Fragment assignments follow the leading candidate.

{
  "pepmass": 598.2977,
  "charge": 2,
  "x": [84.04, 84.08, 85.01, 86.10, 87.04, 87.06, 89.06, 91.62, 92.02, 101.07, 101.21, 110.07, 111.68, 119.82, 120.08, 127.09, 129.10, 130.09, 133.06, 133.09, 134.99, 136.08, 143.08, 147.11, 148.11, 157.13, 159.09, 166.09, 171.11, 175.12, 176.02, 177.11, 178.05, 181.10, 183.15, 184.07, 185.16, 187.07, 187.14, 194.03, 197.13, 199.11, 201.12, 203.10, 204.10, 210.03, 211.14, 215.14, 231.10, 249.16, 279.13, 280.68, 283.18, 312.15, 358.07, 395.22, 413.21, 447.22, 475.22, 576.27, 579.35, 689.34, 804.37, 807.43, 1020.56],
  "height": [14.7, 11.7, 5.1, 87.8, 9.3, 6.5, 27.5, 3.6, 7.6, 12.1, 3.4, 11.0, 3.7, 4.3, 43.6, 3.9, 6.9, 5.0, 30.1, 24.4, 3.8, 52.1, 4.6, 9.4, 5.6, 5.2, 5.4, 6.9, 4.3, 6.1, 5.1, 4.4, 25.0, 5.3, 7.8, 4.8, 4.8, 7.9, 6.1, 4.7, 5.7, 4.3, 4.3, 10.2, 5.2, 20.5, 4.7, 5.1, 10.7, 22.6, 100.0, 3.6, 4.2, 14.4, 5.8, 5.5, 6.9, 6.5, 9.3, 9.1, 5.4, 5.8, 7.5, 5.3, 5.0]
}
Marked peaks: y2 +PY = 279.13 | b2 +TP = 199.11 | b4 +VD = 413.21 | b5 +Y = 576.27 | b6 +I = 689.34 | b7 +D = 804.37 | b2-H2O = 181.10 | a2 = 171.11 | int. PVD = 312.15 | int. PVDY = 475.22 | L/I immonium = 86.10 | Y immonium = 136.08
Best candidate: TPVDYIDLPY
Probability: 0.99
Precursor error: -0.0 ppm
Explained intensity: 39%
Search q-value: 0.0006
Protein's organism: Mus musculus
Peptide ends: one end was not made by the enzyme
Order taken from the database: T1-P2, V3-D4, P9-Y10

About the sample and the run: Organism: Mus musculus. Experimental condition: strain: C57BL/6J; material: testis; time: 8 weeks of age; extract: calmodulin immunoprecipitation eluate. Digestion of the proteins employed trypsin. Source instrument: Q Exactive HF. The peak lists were processed by MaxQuant, which moves fragments of known charge to their 1+ m/z.